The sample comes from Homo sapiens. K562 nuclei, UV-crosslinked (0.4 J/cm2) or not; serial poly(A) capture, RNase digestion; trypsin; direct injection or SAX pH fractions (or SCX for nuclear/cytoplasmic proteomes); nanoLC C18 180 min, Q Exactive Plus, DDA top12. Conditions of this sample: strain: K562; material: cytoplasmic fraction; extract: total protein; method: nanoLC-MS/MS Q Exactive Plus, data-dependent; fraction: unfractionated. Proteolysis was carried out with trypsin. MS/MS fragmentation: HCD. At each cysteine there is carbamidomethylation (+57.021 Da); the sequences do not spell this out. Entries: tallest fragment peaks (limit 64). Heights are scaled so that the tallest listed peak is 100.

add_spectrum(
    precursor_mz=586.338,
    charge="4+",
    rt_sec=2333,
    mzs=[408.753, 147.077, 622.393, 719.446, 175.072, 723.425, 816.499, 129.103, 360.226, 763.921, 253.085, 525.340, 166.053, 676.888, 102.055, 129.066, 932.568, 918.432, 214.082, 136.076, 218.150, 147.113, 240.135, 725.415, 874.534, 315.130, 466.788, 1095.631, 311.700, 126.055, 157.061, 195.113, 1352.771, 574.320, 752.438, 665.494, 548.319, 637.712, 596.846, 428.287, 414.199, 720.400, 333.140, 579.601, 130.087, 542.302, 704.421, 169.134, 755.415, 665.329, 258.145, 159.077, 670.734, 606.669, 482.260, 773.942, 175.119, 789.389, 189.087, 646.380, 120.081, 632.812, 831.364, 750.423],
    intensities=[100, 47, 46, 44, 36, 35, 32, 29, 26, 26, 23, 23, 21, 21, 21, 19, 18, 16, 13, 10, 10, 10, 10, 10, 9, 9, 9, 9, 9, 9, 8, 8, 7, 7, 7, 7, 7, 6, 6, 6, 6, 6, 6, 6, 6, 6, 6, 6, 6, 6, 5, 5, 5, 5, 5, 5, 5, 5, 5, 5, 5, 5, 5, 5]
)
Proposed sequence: SSGTVYPKRPEKPVPPPPPIAK
Probability correct: 99%
Mods: none; Chemical formula: C109H176N28O29; From protein: CD2-associated protein (CD2AP, Q9Y5K6); Precursor neutral mass: 2341.323 Da; Order not shown by the fragments: P7-V14, P19-I20
Peak identities:
102.055	Imm-E
129.103	y1-H2O
130.087	y1-NH3
136.076	Imm-Y
147.077	a2
147.113	y1
157.061	b2-H2O
159.077	GT internal
175.072	b2
195.113	PP internal
214.082	b3-H2O
218.150	y2
240.135	EK-H2O internal
258.145	EK internal
311.700	y6++
315.130	b4-H2O
333.140	b4
360.226	y7++
408.753	y8++
414.199	b5-H2O
428.287	y4
525.340	y5
574.320	b16+++
606.669	b17+++
622.393	y6
637.712	y17+++
670.734	y18+++
704.421	y19+++
719.446	y7
723.425	y20+++
752.438	y21+++
755.415	b14-NH3++
763.921	b14++
816.499	y8
874.534	y16++